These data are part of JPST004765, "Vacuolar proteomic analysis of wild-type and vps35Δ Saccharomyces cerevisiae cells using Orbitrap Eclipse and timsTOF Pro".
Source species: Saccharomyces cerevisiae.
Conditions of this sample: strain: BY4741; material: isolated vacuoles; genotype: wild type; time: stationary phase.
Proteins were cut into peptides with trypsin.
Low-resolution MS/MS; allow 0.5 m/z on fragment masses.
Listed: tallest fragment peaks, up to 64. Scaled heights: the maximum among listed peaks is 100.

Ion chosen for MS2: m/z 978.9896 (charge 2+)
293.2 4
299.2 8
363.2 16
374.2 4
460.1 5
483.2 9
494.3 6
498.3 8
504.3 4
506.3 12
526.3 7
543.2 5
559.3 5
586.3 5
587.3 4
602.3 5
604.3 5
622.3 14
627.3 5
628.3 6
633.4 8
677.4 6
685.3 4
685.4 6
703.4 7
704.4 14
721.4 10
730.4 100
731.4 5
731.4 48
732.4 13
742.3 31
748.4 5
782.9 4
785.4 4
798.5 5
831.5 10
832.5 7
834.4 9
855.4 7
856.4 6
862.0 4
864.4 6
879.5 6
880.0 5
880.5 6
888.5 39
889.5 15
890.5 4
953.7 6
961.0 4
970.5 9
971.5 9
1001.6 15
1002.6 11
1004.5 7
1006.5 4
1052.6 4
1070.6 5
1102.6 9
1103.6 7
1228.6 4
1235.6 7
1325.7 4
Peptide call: AQYYTDITLGTPPQNFK
Estimated confidence: 99%
Formula: C90H133N21O28; Precursor error: +0.9 ppm; Share of listed intensity explained: 47%; Cleavages seen: 11 of 16; Source protein: Saccharopepsin (PEP4, P07267); Position in protein: 89-105; Species: Saccharomyces cerevisiae; Neutral mass: 1955.965 Da
Matched peaks:
b3: 363.2
a4: 498.3
b4: 526.3
b5: 627.3
y5: 633.4
y6: 730.4
y6 isotope: 731.4
b6: 742.3
y7: 831.5
b7: 855.4
y15²⁺: 879.5
y8: 888.5
y8 isotope: 889.5
y9: 1001.6
y9 isotope: 1002.6
b9-NH3: 1052.6
y10: 1102.6
y10 isotope: 1103.6